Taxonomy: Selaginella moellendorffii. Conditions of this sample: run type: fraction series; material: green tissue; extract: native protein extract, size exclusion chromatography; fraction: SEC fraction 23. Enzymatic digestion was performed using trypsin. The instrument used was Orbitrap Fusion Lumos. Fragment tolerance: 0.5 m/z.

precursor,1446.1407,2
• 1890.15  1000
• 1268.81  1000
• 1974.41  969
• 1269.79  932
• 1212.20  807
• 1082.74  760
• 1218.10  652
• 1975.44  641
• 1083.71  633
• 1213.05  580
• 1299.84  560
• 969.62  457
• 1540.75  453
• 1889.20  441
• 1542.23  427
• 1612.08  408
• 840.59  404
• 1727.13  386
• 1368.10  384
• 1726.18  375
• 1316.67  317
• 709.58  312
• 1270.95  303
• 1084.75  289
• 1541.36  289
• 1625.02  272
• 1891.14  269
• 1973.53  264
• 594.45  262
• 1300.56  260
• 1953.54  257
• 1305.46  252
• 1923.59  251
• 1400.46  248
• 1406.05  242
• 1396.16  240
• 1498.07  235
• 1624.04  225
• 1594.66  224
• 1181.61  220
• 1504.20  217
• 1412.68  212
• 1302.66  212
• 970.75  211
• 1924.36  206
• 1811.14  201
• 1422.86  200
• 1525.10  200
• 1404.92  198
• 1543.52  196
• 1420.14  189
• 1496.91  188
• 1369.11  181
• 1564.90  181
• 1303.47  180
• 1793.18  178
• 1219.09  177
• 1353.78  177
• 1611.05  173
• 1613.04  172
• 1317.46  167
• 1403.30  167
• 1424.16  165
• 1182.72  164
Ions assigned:
mz,ion
709.58,y6+
969.62,y8+ +EM
1082.74,y9+ +L
1268.81,y11+ +SV
1496.91,y13+ +EV
1611.05,y14+ +N
1726.18,y15+ +D
1889.20,y16+ +Y
1624.04,b13+
594.45,y5+ or b5-H2O+
840.59,y7+ or b7+
970.75,y8+ isotope
1083.71,y9+ isotope
1269.79,y11+ isotope
1625.02,b13+ isotope
1727.13,y15+ isotope
Likeliest peptide: FFYGPDIYYDNEVSVLEMDGQFDK [near certain]
Formula: C134H183N27O43S
Calculated monoisotopic mass: 2890.2684 Da
Backbone bonds with an ion: 8 of 23
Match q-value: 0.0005
Protein match: Phosphoribulokinase (SELMODRAFT_184990, D8T382)
Position in protein: 335-358